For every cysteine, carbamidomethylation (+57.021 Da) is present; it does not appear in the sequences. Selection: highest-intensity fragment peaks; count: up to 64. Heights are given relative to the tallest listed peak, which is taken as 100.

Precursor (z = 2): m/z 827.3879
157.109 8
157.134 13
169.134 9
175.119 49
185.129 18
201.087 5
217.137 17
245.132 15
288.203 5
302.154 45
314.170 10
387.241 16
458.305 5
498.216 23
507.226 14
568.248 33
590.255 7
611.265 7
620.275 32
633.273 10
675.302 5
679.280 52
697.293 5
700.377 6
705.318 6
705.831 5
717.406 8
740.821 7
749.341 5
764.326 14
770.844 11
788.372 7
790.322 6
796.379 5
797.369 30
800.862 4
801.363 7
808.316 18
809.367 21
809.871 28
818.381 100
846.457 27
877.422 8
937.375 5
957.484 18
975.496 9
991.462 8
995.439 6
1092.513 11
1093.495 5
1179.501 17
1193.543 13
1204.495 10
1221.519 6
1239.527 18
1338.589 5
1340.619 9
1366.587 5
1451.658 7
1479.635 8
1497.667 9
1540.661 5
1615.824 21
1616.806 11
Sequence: IMGIPEEEQMGLLR plus a calcium ion in place of two protons (+37.947 Da), site not determined
ID confidence: 90%
Protein's organism: Homo sapiens | Neutral mass: 1652.761 Da
Interpreted peaks:
175.119 y1
288.203 y2
458.305 y4
717.406 y6
846.457 y7
975.496 y8
1239.527 y10
620.275 y10^2
705.318 y12^2
1540.661 y13
770.844 y13^2
245.132 b2
302.154 b3
679.280 b6
808.316 b7
937.375 b8
1366.587 b12
1479.635 b13
157.109 y1-H2O
700.377 y6-NH3
957.484 y8-H2O
1221.519 y10-H2O
611.265 y10-H2O^2
790.322 b7-H2O
217.137 a2
1451.658 a13
818.381 p-H2O^2

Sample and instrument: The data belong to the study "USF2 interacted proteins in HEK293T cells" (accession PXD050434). Sample from Homo sapiens. Sample conditions: strain: HEK293T; material: cells; genotype: overexpression of GFP-USF2; treatment: GFP-Trap pull-down (bait GFP-USF2); extract: GFP-Trap eluate. The protease used was trypsin. MS2 spectra: HCD, acquired on Orbitrap Exploris 240.